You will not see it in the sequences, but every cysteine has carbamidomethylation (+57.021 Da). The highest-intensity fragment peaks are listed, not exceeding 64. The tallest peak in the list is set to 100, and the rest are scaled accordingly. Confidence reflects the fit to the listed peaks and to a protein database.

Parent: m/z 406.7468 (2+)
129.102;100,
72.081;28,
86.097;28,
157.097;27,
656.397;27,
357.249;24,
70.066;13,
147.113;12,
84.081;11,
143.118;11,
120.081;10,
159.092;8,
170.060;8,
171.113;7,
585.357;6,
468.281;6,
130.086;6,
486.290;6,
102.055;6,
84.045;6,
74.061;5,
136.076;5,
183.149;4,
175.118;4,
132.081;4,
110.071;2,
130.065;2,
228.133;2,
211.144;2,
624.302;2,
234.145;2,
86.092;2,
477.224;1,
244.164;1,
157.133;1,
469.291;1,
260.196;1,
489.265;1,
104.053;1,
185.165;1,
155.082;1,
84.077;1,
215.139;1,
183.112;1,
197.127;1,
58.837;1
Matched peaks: y1 = 147.113; y2 = 244.164; y3 = 357.249; y5 = 585.357; y6 = 656.397; b2 = 157.097; b3 = 228.133; y1-NH3 = 130.086; a2 = 129.102; VA-CO internal = 143.118; VA internal = 171.113; LP-CO internal = 183.149; LP internal = 211.144; imm(P) = 70.066; imm(V) = 72.081; imm(E-H2O) = 84.045; imm(K-NH3) = 84.081; imm(L/I) = 86.097; imm(E) = 102.055
Interpretation: GVAEVLPK, probability 90%; GVAVELPK, probability 5%
The order of two neighbouring residues is in doubt.
Mods: none
Molecular formula: C37H65N9O11
Precursor mass error: -1.6 ppm
Matched intensity: 80%
Backbone bonds with an ion: 5 of 7
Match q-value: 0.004
Source protein: 26S proteasome regulatory subunit Rpn2 26S subunit, non-atpase (RPN2, B8LBP1)
Measured neutral mass: 811.479 Da
Peptide ends: one end was not made by the enzyme
Order taken from the database: G1-V2, E4-V5

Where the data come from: Conditions of this sample: organism: Thalassiosira pseudonana; strain: CCMP1335; material: whole cells; treatment: zinc added (no cobalt); time: log phase; medium: EDTA-buffered trace metal seawater medium. Peptides were produced with trypsin as the protease. MS instrument: Q Exactive.